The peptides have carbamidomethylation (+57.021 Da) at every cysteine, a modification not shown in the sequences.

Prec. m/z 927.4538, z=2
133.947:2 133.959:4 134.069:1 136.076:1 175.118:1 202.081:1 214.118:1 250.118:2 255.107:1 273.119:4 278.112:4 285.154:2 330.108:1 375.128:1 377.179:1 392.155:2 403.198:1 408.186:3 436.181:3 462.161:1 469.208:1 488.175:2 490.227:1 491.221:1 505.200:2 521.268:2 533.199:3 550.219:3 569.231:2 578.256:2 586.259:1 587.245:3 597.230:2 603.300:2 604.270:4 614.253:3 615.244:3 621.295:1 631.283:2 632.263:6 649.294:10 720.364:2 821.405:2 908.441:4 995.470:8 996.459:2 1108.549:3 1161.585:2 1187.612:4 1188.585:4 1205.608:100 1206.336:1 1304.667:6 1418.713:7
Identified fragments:
mz,ion
175.12,y1 +R
521.27,y5
720.36,y7 +AQ
821.41,y8 +T
908.44,y9 +S
995.47,y10 +S
1108.55,y11 +L
1205.61,y12 +P
603.30,y12²⁺
1304.67,y13 +V
1418.71,y14 +N
273.12,b3 +ASN
436.18,b4 +Y
550.22,b5 +N
649.29,b6 +V
1187.61,y12-H2O
1188.59,y12-NH3
255.11,b3-H2O
533.20,b5-NH3
631.28,b6-H2O
632.26,b6-NH3
408.19,a4
621.30,a6
202.08,int SN
214.12,int NV
250.12,int NY-CO
278.11,int NY
377.18,int YNV
392.16,int NYN
491.22,int NYNV
136.08,Y immonium
Leading candidate: ASNYNVPLSSTAQSTSAR [99%]
Formula: C76H124N24O30; Theoretical neutral mass: 1852.8915 Da; Precursor error: +0.8 ppm; Bonds covered: 11 of 17; Source protein: Trinucleotide repeat-containing gene 6A protein (TNRC6A, Q8NDV7); Precursor neutral mass: 1852.893 Da; Stretches of unproven order: A1-N3, A12-Q13, S14-A17

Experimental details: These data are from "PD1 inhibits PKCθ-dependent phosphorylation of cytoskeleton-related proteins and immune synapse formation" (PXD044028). Sample species: Homo sapiens. Experimental condition: material: primary CD4 T cells; extract: anti-PKCθ immunoprecipitation. The protease here was trypsin.